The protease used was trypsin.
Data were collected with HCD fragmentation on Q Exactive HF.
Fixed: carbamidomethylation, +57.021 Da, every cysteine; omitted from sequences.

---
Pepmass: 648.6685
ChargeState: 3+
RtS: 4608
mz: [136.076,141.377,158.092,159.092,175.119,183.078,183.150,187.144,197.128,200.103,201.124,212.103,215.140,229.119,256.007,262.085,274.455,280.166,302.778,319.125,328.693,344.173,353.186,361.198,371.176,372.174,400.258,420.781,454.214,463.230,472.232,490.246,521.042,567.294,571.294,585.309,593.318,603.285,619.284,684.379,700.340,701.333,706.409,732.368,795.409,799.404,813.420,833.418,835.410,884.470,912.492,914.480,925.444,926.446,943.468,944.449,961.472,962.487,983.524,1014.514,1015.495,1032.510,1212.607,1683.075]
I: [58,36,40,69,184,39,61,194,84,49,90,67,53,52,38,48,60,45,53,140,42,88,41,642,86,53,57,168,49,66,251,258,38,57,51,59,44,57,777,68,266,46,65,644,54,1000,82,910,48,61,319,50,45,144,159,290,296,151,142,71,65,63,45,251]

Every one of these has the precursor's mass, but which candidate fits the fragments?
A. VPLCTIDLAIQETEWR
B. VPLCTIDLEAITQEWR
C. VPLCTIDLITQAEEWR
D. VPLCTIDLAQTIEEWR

Choose D, VPLCTIDLAQTIEEWR. How many b and y ions match? 11 for A, 9 for B, 10 for C and 14 for D.

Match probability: 99%
Peak identities: 799.404: b7 | 833.418: y6 | 619.284: y4 | 732.368: y5 | 361.198: y2 | 912.492: b8 | 961.472: y7 | 944.449: y7-NH3 | 490.246: y3 | 472.232: y3-H2O | 187.144: int TI-CO | 175.119: y1 | 943.468: y7-H2O | 983.524: b9 | 201.124: int ID-CO | 344.173: y2-NH3 | 371.176: int PLC | 197.128: b2 | 159.092: imm W | 684.379: b6 | 1015.495: y8-NH3 | 1032.510: y8 | 585.309: int PLCTI | 215.140: int TI | 372.174: int IEE | 229.119: int ID | 571.294: b5 | 200.103: int AQ | 262.085: int CT | 158.092: y1-NH3